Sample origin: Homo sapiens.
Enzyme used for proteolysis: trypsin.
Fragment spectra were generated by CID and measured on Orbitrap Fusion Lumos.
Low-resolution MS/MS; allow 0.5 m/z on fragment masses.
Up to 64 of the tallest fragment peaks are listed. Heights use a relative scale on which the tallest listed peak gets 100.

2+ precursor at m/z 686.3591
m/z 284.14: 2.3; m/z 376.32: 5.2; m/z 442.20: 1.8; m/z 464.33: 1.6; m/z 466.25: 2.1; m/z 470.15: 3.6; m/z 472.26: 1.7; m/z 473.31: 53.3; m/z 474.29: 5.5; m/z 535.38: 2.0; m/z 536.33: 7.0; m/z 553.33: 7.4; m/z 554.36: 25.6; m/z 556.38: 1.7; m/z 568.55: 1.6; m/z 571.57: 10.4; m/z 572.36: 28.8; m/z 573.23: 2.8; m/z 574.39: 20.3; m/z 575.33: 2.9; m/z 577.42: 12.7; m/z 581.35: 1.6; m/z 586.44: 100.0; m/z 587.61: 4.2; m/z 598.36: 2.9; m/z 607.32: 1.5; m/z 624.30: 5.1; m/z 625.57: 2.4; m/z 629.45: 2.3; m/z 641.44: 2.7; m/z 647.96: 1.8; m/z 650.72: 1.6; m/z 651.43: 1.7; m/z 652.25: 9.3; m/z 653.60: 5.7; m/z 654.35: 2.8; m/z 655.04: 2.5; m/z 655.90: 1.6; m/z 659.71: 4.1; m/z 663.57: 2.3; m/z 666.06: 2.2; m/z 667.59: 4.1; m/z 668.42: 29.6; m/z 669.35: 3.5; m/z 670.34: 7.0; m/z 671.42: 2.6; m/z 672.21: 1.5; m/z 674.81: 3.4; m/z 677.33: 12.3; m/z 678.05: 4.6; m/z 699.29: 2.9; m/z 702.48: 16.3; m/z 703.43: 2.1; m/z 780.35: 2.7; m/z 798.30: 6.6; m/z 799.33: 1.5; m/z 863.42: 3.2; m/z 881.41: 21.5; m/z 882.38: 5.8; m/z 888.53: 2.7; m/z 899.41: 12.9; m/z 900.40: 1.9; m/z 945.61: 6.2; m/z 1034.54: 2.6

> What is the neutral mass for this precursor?
It comes to 1370.704 Da, via (m/z − 1.00728) × 2.

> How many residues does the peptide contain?
It contains 10 residues.

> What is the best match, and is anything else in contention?
EAPEGWQTPK[TMT6plex]
Certainty: high, 99%

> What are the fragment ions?
376.32 = y(1); 574.39 = y(3); 702.48 = y(4); 888.53 = y(5); 945.61 = y(6); 586.44 = y(8) 2+; 670.34 = b(6); 798.30 = b(7); 899.41 = b(8); 577.42 = y(8)-H2O 2+; 466.25 = b(5)-H2O; 652.25 = b(6)-H2O; 780.35 = b(7)-H2O; 881.41 = b(8)-H2O; 473.31 = y(2) or y(6) 2+; 677.33 = precursor-H2O 2+; 575.33 = y(3) isotope; 671.42 = b(6) isotope; 703.43 = y(4) isotope; 799.33 = b(7) isotope; 900.40 = b(8) isotope

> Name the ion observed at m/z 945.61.
That peak, m/z 945.61, is y(6): the last 6 residues (GWQTPK), charge 1+.

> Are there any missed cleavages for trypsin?
No missed cleavages.

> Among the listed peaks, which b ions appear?
b6, b7 and b8.